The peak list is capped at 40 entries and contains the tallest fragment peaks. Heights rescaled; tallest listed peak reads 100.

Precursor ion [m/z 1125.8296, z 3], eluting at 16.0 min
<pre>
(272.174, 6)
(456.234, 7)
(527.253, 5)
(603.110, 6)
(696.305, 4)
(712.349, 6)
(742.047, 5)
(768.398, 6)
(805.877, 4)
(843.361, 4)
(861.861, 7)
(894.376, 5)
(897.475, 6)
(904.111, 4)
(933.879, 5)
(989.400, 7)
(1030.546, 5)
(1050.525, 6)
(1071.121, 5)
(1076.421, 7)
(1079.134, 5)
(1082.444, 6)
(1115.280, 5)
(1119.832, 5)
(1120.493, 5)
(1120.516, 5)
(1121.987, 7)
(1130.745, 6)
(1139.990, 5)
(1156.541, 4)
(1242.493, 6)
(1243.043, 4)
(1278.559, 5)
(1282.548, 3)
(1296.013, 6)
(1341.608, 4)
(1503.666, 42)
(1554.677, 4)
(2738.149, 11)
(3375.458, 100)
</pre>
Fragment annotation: 272.174 [y2]; 527.253 [b5]; 768.398 [b7]; 894.376 [y7]; 1082.444 [y21(2+)]; 1119.832 [parent-18(3+)]; 1278.559 [y10]; 1296.013 [y26-17(2+)]; 1503.666 [y12]; 1554.677 [b18]
Match: AAQQQLQQDSGGGGGGGGTGC(cam)PQQQQAQQQS(ph)PR
Confidence: fairly confident
Chemical formula: C128H208N49O55PS
Calculated monoisotopic mass: 3374.4444 Da
Precursor mass error: +6.7 ppm
Bond coverage: 8 of 32
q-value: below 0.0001
Protein: Homeobox protein Nkx-2.1 (NKX2-1, P43699)
Organism: Homo sapiens
Measured neutral mass: 3374.467 Da

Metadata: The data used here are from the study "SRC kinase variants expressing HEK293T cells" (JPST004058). This sample is of Homo sapiens origin. Conditions of this sample: strain: HEK293T; material: cell lysate; extract: TiO2 phosphopeptide enrichment; genotype: GFP only (control). Proteolysis: trypsin.